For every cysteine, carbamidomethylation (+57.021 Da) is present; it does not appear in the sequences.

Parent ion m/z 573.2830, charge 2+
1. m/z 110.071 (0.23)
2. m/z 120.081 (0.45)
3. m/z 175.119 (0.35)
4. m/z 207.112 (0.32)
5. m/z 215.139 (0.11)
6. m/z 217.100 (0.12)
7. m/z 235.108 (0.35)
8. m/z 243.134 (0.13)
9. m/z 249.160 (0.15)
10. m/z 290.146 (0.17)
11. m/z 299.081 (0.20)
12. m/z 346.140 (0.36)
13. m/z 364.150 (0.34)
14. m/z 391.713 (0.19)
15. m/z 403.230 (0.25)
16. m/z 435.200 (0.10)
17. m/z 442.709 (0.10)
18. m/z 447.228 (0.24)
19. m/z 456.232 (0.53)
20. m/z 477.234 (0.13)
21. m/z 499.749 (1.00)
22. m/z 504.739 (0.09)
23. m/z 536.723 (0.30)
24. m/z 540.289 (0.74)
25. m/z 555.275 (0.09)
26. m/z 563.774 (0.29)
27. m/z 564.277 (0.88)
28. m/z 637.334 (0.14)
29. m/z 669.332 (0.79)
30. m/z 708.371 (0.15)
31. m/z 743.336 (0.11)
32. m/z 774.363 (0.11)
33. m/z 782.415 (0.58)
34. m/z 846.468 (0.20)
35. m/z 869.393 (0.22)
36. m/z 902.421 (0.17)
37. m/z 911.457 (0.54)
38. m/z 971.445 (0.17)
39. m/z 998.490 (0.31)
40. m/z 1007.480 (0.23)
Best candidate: FSELEHLDR
Probability correct: 99%
Modifications: none
Molecular formula: C50H76N14O17
Precursor error: +0.1 ppm
Bond coverage: 8 of 8
Precursor neutral mass: 1144.551 Da
Explained peaks:
110.071  H immonium
120.081  F immonium
175.119  y1
207.112  a2
215.139  internal EL-CO
217.100  b2-H2O
235.108  b2
243.134  internal EL
290.146  y2
346.140  b3-H2O
364.150  b3
391.713  y6++
403.230  y3
447.228  y7-H2O++
456.232  y7++
477.234  b4
499.749  y8++
540.289  y4
564.277  p-H2O++
669.332  y5
743.336  b6
782.415  y6
911.457  y7
971.445  b8
998.490  y8

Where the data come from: Sample conditions: run type: standard. The method of fragmentation was HCD. These are synthetic peptides, not a digest.